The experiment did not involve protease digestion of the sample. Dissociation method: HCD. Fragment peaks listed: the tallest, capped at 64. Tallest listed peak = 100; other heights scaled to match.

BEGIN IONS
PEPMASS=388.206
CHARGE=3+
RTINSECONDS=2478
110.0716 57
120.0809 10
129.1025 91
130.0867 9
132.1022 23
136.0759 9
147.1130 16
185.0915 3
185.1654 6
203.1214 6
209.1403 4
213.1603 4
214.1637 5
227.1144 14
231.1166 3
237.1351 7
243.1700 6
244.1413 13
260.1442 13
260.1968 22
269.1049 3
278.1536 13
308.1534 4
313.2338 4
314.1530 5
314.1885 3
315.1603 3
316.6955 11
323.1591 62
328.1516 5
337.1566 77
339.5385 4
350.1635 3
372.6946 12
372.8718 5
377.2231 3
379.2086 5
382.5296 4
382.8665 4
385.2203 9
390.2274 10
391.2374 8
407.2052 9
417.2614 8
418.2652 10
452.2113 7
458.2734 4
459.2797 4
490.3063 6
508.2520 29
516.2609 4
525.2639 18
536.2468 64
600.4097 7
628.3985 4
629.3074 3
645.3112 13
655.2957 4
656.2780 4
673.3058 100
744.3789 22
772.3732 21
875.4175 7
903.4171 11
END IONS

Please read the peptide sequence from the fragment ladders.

The 3+ precursor ion, m/z 388.206, has neutral mass 1161.596 Da.

Take water plus a proton (19.018) as the start and read the y series from the C-terminus:
y1 132.1022: +113.0844 = L/I
y2 260.1968: +128.0946 = K
y3 391.2374: +131.0406 = M
y4 490.3063: +99.0689 = V
Gap from the last y ion to MH+: 672.30 = residues not identified by this step

Reading from the N-terminal end, the b series starts at a proton (1.007):
b2 244.1413: +243.1340 = possibly D + K, or R + S
b3 407.2052: +163.0639 = Y
b4 536.2468: +129.0416 = E
b5 673.3058: +137.0590 = H
b6 772.3732: +99.0674 = V
b7 903.4171: +131.0439 = M
Difference between MH+ less water and the last b ion: 241.18 = possibly K + L/I

The steps fix {243.1340}YEHVMKL, where a mass stands for residues that they leave open. Mass does not tell L from I, so L stands for either.

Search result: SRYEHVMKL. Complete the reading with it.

SR weighs 243.133, for the gap of 243.1340.
Total: 1161.596 Da calculated, 1161.596 Da from the precursor.

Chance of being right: 0.99
Labelled peaks:
ion	m/z
y1 +L	132.1022
y2 +K	260.1968
y3 +M	391.2374
y4 +V	490.3063
y5^2+ +H	314.1885
b2 +SR	244.1413
b3 +Y	407.2052
b4 +E	536.2468
b5 +H	673.3058
b5^2+	337.1566
b6 +V	772.3732
b7 +M	903.4171
b7^2+	452.2113
b8^2+ +K	516.2609
y2-NH3	243.1700
b2-NH3	227.1144
b5-H2O	655.2957
b5-NH3	656.2780
b5-H2O^2+	328.1516
a3	379.2086
a4	508.2520
a5	645.3112
a6	744.3789
a7	875.4175
p-NH3^3+	382.5296
VM-CO internal	203.1214
HV-CO internal	209.1403
VM internal	231.1166
HV internal	237.1351
MK internal	260.1442
immonium H	110.0716
immonium Y	136.0759
p-NH3^3+ 13C	382.8665